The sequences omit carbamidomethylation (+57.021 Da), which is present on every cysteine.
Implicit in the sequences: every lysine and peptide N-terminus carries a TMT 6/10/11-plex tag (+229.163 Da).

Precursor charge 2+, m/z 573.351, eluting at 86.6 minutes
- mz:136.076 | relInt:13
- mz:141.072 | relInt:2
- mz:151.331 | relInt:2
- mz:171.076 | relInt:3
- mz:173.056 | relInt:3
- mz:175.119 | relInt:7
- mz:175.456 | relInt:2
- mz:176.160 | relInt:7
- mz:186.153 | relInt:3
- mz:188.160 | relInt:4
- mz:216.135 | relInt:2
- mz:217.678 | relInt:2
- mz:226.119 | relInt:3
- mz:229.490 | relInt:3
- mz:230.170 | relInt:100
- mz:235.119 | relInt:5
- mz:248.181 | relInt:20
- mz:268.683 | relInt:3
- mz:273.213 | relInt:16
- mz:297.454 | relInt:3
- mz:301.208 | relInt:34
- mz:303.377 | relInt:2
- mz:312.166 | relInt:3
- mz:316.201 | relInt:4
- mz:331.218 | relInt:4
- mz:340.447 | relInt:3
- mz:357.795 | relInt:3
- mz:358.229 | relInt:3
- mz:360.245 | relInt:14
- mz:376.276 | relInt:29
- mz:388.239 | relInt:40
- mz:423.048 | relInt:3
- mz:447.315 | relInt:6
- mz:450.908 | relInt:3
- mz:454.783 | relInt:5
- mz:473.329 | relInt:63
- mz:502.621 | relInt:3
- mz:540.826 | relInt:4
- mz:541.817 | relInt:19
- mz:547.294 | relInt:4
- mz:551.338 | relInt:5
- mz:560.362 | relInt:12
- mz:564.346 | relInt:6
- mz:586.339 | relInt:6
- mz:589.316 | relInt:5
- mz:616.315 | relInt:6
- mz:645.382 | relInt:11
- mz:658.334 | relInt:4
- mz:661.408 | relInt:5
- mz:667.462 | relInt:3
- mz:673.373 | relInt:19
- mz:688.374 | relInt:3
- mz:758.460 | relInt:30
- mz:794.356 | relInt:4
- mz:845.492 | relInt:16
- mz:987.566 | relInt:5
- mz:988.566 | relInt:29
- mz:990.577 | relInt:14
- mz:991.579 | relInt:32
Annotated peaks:
m/z 376.28: y1
m/z 473.33: y2
m/z 560.36: y3
m/z 661.41: y4
m/z 758.46: y5
m/z 845.49: y6
m/z 301.21: b1
m/z 388.24: b2
m/z 586.34: b4
m/z 673.37: b5
m/z 273.21: a1
m/z 360.25: a2
m/z 564.35: parent-H2O++
m/z 230.17: whole tag
Candidate peptides:
  ASPTSPK	very strong, 99%
Chemical formula: C45[13C]8H90N10[15N]2O15; Share of listed intensity explained: 58%; Bonds covered: 6 of 6

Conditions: The sample derives from Homo sapiens. Conditions of this sample: material: lung tissue; clinical group: never-smoker lung adenocarcinoma without EGFR or ALK alteration; extract: tryptic peptides, high-pH reversed-phase fraction, global proteome; fraction: 22. Protease: trypsin. Spectra were recorded on Q Exactive using HCD fragmentation.